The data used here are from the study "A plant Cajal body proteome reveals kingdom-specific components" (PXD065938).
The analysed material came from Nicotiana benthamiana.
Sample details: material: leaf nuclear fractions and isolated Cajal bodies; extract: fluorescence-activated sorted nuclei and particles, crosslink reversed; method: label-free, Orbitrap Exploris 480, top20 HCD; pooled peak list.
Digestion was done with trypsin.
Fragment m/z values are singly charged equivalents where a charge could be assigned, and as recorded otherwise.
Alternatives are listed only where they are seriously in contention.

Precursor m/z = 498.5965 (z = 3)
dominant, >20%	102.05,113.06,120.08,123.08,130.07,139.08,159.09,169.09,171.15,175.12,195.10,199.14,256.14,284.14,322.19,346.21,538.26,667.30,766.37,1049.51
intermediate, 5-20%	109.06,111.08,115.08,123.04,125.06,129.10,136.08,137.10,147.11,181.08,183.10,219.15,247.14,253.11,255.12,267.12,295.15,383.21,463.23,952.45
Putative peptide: VVFVPWVETDFR
Estimated probability: 0.99
Competing matches: n/a
Chemical formula: C73H104N16O18 | Calculated monoisotopic mass: 1492.7715 Da | Bonds covered: 9 of 11 | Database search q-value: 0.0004 | Order taken from the database: T9-D10
Ions assigned: 175.12: y1, 322.19: y2, 538.26: y4, 667.30: y5, 766.37: y6, 952.45: y7, 1049.51: y8, 199.14: b2, 346.21: b3, 171.15: a2, 219.15: int. VF-CO, 247.14: int. VF, 256.14: int. PW-CO, 284.14: int. PW, 383.21: int. VPW, 102.05: imm(E), 120.08: imm(F), 159.09: imm(W)